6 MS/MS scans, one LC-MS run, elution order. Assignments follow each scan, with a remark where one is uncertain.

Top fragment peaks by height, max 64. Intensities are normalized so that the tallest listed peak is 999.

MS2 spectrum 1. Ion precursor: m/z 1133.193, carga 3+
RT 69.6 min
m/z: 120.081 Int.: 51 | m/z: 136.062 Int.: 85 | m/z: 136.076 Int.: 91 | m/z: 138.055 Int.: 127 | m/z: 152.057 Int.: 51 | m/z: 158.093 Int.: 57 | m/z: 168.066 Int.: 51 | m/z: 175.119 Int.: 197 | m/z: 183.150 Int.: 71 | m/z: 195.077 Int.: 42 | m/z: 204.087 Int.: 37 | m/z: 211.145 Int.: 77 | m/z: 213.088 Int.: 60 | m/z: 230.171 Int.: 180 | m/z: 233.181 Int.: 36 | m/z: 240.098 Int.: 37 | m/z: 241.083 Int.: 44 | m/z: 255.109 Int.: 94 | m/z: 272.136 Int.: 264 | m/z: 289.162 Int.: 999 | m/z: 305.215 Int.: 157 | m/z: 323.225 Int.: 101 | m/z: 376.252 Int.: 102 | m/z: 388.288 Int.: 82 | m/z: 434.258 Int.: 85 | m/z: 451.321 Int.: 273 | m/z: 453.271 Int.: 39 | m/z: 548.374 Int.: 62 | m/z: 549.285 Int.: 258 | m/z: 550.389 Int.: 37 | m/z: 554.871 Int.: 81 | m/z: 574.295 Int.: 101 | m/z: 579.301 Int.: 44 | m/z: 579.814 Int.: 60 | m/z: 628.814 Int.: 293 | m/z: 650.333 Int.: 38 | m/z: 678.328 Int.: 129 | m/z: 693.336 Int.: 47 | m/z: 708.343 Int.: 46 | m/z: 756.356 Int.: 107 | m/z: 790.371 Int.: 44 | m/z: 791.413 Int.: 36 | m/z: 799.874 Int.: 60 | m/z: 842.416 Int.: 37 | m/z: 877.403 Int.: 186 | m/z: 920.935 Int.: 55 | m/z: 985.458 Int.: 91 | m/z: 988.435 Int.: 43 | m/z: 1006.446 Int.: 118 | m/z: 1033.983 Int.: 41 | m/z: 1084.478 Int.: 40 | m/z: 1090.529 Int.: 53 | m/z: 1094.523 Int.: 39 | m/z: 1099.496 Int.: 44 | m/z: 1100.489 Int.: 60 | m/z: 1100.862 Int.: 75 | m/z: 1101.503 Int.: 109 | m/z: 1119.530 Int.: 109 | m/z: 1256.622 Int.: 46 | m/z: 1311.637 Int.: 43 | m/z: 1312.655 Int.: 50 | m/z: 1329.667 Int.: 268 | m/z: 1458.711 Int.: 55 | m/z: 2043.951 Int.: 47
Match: [+304.2071]-EDEIRGHDEGS[+79.9663]SLEEPLIESSEVADNR selected as M+1 90%; else [+304.2071]-EDEIRGHDEGSS[+79.9663]LEEPLIESSEVADNR selected as M+1 10%
Species: Mus musculus
Neutral mass: 3396.557 Da (M+1 peak)
Annotated peaks (first sequence): 158.09 -> y1-NH3; 175.12 -> y1; 183.15 -> internal PL-CO; 211.15 -> internal PL; 272.14 -> y2-NH3; 289.16 -> y2; 305.22 -> cleaved tag; 434.26 -> b1; 453.27 -> internal EPLI; 549.29 -> b2; 574.30 -> y5; 628.81 -> b8^2; 650.33 -> a3; 678.33 -> b3; 693.34 -> b9^2; 756.36 -> b11-H3PO4^2; 790.37 -> y7; 791.41 -> b4; 799.87 -> b12-H3PO4^2; 842.42 -> y15-NH3^2; 877.40 -> y8; 920.94 -> b14-H3PO4^2; 985.46 -> b15-H3PO4^2; 988.44 -> y9-H2O; 1006.45 -> y9; 1033.98 -> b16-H3PO4^2; 1090.53 -> b17-H3PO4^2; 1119.53 -> y10; 1256.62 -> b8; 1329.67 -> y12; 1458.71 -> y13

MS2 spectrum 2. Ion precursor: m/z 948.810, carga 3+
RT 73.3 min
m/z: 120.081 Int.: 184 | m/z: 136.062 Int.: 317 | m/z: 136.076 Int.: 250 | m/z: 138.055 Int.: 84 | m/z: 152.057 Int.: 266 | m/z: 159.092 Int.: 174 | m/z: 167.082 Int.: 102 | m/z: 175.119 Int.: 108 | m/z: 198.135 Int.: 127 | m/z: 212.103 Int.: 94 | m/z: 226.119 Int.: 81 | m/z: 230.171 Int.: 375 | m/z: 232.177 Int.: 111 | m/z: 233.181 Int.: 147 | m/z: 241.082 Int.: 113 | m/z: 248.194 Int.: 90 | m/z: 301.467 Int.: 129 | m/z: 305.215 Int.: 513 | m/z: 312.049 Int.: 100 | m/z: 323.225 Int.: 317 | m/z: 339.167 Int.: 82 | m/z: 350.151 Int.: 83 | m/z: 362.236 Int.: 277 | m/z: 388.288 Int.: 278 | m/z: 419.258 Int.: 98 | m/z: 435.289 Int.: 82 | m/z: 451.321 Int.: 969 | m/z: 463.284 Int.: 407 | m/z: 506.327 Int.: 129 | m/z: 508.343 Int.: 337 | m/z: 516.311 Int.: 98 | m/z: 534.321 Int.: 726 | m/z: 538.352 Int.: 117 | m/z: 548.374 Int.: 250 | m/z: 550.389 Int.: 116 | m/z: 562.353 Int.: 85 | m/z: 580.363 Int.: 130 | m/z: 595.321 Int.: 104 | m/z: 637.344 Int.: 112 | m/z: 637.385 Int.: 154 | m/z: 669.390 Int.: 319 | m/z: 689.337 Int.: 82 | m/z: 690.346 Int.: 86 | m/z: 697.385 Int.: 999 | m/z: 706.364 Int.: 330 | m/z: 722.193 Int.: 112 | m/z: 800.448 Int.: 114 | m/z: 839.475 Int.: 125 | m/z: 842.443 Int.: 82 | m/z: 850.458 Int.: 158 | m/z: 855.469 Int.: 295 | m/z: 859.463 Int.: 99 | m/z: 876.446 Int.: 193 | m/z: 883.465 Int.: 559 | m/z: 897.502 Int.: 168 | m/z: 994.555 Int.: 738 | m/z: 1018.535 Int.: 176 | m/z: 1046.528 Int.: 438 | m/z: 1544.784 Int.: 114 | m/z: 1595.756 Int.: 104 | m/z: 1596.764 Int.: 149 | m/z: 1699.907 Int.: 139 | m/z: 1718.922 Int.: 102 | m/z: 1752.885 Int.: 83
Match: [+304.2071]-GTAYWYPPGSAARS[+79.9663]PPYEGK[+304.2071] selected as M+1 90%; else [+304.2071]-GTAYWYPPGS[+79.9663]AARSPPYEGK[+304.2071] selected as M+1 10%
Species: Mus musculus
Neutral mass: 2843.408 Da (M+1 peak)
Annotated peaks (first sequence): 136.08 -> Y immonium; 159.09 -> W immonium; 305.22 -> cleaved tag; 339.17 -> internal PPGS; 350.15 -> internal YW; 362.24 -> b1; 435.29 -> a2; 451.32 -> y1; 463.28 -> b2; 506.33 -> a3; 508.34 -> y2; 516.31 -> b3-H2O; 534.32 -> b3; 637.39 -> y3; 669.39 -> a4; 697.39 -> b4; 800.45 -> y4; 850.46 -> y14-H3PO4^2; 855.47 -> a5; 876.45 -> b14-H3PO4^2; 883.47 -> b5; 897.50 -> y5; 994.56 -> y6; 1018.54 -> a6; 1046.53 -> b6; 1699.91 -> y14-H3PO4

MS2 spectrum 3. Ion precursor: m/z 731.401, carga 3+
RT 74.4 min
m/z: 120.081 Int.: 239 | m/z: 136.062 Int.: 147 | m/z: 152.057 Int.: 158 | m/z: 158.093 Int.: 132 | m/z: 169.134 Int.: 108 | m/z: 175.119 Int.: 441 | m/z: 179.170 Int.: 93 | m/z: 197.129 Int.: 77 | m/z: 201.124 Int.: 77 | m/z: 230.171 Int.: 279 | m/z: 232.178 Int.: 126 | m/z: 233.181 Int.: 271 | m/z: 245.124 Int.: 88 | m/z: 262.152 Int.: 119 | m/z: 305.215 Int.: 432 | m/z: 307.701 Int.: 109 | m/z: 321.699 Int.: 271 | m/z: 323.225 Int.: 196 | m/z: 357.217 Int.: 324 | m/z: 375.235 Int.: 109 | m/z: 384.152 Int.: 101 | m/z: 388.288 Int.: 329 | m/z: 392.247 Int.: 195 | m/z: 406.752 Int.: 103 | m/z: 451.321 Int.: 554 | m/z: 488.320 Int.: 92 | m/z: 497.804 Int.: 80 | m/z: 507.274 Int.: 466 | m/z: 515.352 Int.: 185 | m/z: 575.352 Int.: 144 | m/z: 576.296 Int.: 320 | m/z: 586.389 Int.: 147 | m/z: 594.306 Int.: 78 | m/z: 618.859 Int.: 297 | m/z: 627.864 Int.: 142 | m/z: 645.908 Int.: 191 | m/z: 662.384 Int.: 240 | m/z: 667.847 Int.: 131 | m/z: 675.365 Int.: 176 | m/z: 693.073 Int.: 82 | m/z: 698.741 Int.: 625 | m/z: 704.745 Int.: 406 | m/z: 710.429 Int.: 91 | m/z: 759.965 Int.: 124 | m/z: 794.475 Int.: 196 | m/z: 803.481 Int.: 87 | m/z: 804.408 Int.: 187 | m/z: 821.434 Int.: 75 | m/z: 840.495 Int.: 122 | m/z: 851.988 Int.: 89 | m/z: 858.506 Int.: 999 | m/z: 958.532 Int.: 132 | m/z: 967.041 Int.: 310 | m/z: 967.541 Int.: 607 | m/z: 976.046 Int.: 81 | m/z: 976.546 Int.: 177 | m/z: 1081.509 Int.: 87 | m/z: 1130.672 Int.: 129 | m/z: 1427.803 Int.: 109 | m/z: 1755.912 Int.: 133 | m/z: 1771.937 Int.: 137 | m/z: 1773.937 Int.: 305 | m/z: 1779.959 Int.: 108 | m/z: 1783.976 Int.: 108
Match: [+304.2071]-S[+79.9663]N[+0.9840]SVEK[+304.2071]PVSSLLSR 90%
Species: Mus musculus
Neutral mass: 2191.181 Da
Annotated peaks: 158.09 -> y1-NH3; 175.12 -> y1; 245.12 -> y2-NH3; 262.15 -> y2; 305.22 -> cleaved tag; 375.24 -> y3; 488.32 -> y4; 575.35 -> y5; 576.30 -> b3-H3PO4; 618.86 -> b6-H3PO4^2; 645.91 -> y9^2; 662.38 -> y6; 667.85 -> b6^2; 675.37 -> b4-H3PO4; 698.74 -> parent-H3PO4^3; 710.43 -> y10^2; 759.97 -> y11^2; 794.48 -> y12-H2O^2; 803.48 -> y12^2; 804.41 -> b5-H3PO4; 840.50 -> y8-H2O; 851.99 -> y13-H2O^2; 858.51 -> y8

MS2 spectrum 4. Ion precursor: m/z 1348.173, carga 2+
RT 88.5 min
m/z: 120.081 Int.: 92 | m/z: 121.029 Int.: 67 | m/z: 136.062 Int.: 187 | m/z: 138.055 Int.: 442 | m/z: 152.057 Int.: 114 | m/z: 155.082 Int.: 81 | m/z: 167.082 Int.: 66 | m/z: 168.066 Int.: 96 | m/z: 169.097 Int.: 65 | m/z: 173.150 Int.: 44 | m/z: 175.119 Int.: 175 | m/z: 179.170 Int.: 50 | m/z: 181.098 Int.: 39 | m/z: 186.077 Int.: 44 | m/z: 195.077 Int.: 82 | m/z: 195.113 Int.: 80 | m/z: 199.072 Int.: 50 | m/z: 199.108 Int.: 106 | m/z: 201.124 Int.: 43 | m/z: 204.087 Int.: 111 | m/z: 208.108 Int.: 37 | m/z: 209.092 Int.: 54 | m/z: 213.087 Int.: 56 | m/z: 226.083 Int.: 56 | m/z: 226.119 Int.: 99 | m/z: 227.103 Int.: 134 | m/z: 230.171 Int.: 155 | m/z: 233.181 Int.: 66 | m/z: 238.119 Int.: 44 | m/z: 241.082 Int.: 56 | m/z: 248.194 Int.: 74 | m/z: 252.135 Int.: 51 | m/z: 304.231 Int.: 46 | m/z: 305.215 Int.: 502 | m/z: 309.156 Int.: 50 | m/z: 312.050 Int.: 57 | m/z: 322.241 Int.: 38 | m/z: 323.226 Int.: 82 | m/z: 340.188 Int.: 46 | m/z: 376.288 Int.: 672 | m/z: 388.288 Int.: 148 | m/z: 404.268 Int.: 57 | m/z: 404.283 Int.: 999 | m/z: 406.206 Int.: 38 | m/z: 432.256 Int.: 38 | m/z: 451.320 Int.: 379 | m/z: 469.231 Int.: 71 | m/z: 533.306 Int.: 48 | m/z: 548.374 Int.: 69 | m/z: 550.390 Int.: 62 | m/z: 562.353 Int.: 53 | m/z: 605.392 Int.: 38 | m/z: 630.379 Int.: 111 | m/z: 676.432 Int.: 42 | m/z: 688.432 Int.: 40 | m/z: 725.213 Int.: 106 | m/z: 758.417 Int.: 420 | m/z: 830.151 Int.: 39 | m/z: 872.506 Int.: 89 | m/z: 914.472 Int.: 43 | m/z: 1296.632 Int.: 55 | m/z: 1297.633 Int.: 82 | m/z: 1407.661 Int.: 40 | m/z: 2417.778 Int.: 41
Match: [+304.2071]-VPEIEVTVEGPNNSS[+79.9663]PQTSAVR selected as M+1 80%; else [+304.2071]-VPEIEVTVEGPNNS[+79.9663]SPQTSAVR selected as M+1 10%
Species: Mus musculus
Neutral mass: 2694.331 Da (M+1 peak)
Annotated peaks (first sequence): 175.12 -> y1; 305.22 -> cleaved tag; 340.19 -> internal PEI; 376.29 -> a1; 404.28 -> b1; 432.26 -> y4; 469.23 -> internal PEIE; 533.31 -> y5; 630.38 -> b3; 758.42 -> y7; 872.51 -> b5; 914.47 -> y9-H3PO4; 1296.63 -> y13-H3PO4; 1297.63 -> y13-H3PO4 13C

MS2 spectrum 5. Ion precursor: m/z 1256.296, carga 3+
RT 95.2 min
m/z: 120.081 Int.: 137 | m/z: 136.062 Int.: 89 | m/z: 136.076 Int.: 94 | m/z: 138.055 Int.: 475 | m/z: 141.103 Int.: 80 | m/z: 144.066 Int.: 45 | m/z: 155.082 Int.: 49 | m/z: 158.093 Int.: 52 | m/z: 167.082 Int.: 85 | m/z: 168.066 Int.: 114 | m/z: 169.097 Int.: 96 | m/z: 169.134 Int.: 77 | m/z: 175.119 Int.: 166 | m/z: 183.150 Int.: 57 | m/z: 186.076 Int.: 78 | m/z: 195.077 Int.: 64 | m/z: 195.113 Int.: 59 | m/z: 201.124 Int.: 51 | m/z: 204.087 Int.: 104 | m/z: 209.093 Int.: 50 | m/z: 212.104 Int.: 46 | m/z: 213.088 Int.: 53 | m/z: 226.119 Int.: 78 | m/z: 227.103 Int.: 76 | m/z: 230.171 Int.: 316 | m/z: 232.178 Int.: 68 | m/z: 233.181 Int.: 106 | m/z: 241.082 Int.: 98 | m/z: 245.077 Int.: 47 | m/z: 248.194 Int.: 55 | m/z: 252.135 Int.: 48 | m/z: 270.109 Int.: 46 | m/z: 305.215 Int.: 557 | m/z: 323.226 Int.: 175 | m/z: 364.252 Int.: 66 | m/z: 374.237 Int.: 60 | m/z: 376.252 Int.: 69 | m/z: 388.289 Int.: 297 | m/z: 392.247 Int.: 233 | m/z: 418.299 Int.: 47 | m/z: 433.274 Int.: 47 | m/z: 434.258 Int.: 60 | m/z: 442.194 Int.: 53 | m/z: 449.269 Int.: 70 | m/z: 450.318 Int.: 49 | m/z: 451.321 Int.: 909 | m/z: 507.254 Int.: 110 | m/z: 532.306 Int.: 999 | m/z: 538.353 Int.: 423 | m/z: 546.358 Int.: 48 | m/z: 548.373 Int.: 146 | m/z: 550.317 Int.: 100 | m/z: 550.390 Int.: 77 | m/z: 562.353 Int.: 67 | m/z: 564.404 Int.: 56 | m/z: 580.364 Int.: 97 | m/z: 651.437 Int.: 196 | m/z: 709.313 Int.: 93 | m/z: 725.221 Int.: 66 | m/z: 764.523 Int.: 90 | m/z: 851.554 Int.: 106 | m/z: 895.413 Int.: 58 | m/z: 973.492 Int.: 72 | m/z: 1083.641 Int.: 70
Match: [+304.2071]-SGT[+79.9663]PTQDEMMDK[+304.2071]PTSSSVDTMSLLSK[+304.2071] selected as M+1 50%; else [+304.2071]-SGTPT[+79.9663]QDEMMDK[+304.2071]PTSSSVDTMSLLSK[+304.2071] selected as M+1 35%; else something unlisted 15%
Species: Mus musculus
Neutral mass: 3765.866 Da (M+1 peak)
Annotated peaks (first sequence): 305.22 -> cleaved tag; 364.25 -> a1; 392.25 -> b1; 442.19 -> internal PTQD; 449.27 -> b2; 451.32 -> y1; 532.31 -> b3-H3PO4; 538.35 -> y2; 651.44 -> y3; 764.52 -> y4; 851.55 -> y5; 973.49 -> b7-H3PO4; 1083.64 -> y7

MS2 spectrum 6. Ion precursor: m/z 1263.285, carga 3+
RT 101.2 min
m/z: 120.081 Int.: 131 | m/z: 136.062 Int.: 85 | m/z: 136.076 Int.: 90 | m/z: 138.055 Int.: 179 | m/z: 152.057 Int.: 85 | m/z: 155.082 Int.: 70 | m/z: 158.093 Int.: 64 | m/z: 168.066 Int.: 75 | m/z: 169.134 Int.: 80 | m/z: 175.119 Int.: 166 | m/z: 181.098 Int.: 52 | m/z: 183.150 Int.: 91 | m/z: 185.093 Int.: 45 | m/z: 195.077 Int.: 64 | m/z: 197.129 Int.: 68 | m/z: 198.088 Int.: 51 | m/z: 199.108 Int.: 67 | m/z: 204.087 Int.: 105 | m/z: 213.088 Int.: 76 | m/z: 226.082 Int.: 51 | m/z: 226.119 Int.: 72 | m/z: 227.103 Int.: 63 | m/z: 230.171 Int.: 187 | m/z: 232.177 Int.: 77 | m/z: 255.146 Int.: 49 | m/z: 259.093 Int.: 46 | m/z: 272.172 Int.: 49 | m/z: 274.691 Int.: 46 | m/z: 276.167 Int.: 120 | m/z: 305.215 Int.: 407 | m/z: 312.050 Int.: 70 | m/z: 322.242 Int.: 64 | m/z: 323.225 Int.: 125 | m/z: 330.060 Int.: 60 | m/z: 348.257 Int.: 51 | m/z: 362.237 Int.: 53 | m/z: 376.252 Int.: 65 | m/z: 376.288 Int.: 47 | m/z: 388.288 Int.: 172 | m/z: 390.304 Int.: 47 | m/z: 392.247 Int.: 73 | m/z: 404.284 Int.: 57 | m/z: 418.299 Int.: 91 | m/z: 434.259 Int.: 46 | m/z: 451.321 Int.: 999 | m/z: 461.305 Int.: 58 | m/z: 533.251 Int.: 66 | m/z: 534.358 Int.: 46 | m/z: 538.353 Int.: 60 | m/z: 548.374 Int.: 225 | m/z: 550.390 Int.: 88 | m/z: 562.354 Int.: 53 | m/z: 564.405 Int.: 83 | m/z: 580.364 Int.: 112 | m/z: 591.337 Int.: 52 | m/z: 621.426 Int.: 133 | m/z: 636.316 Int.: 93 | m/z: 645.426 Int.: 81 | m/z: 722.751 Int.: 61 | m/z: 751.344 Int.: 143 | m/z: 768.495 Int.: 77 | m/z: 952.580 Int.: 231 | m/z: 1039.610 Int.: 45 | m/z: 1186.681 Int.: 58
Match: [+304.2071]-SEDDS[+79.9663]AK[+304.2071]FDSNEEDTASVFAPSFGLK[+304.2071] selected as M+2 40%; else [+304.2071]-SEDDSAK[+304.2071]FDSNEEDTAS[+79.9663]VFAPSFGLK[+304.2071] selected as M+2 20%; else [+304.2071]-SEDDSAK[+304.2071]FDS[+79.9663]NEEDTASVFAPSFGLK[+304.2071] selected as M+2 15%; else [+304.2071]-SEDDSAK[+304.2071]FDSNEEDT[+79.9663]ASVFAPSFGLK[+304.2071] selected as M+2 10%
Species: Mus musculus
Neutral mass: 3786.833 Da (M+2 peak)
Annotated peaks (first sequence): 120.08 -> F immonium; 305.22 -> cleaved tag; 392.25 -> b1; 451.32 -> y1; 564.41 -> y2; 621.43 -> y3; 636.32 -> b3; 751.34 -> b4; 768.50 -> y4; 952.58 -> y6

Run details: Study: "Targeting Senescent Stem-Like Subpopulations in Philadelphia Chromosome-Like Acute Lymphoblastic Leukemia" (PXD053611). This one is from Mus musculus. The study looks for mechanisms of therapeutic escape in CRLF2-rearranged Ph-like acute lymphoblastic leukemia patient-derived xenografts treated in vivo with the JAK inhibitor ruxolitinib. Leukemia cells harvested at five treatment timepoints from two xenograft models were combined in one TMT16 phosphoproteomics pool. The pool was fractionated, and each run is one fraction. Cells were lysed, digested, desalted and labelled with TMT16, then pooled. The pool was separated by high-pH HPLC into 40 fractions concatenated to 20. Phosphopeptides were enriched with TiO2 and analysed on a Q Exactive HF. Sample conditions: run type: fraction series; material: leukemia cells from xenograft; health: CRLF2-rearranged Ph-like B-cell acute lymphoblastic leukemia; treatment: ruxolitinib in vivo; extract: TiO2 phosphopeptide enrichment; mixed channels: ruxolitinib 0, 3, 7, 28, 56 days in two xenograft models; fraction: 3. The digesting enzyme was trypsin. Acquisition details: instrument Q Exactive HF, fragmentation HCD.